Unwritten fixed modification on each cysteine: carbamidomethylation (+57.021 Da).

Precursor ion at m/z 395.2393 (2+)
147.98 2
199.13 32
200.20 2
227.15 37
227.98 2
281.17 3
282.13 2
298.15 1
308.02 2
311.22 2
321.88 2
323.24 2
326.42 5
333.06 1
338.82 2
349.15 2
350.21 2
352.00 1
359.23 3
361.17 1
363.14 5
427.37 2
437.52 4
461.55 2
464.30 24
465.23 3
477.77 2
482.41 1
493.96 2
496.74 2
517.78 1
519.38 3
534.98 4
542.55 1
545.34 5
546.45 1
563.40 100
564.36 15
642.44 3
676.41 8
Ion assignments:
563.40 → y5
227.15 → b2
199.13 → a2
464.30 → y4
564.36 → y5 isotope
676.41 → y6
363.14 → y3
545.34 → y5-H2O
326.42 → b3
642.44 → b6
465.23 → y4 isotope
147.98 → y1
546.45 → y5-H2O isotope
Sequence: ILVTSKE 0.99
Mods: none
Precursor mass error: -0.4 ppm
Share of listed intensity explained: 81%
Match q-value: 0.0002
Source protein: Probable ATP-citrate synthase subunit 1 (SPBC1703.07, Q9P7W3)
Protein's organism: Schizosaccharomyces pombe
Observed mass: 788.464 Da

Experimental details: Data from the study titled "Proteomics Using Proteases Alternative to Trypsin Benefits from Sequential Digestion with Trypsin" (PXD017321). Species of origin: Schizosaccharomyces pombe OY26. The study compares proteases alternative to trypsin (elastase, AspN, GluC, chymotrypsin, proteinase K), alone or in sequential digestion with trypsin, for protein identification and sequence coverage in fission yeast whole cell lysates. The runs deposited here are replicate digests of one lysate with AspN or GluC. Experimental condition: strain: oy26; material: whole cell lysate; extract: in-gel digest with GluC. Proteins were cut into peptides with Glu-C. Instrument = LTQ Orbitrap Elite; fragmentation = CID. Fragment masses are of low resolution, good to about 0.5 m/z.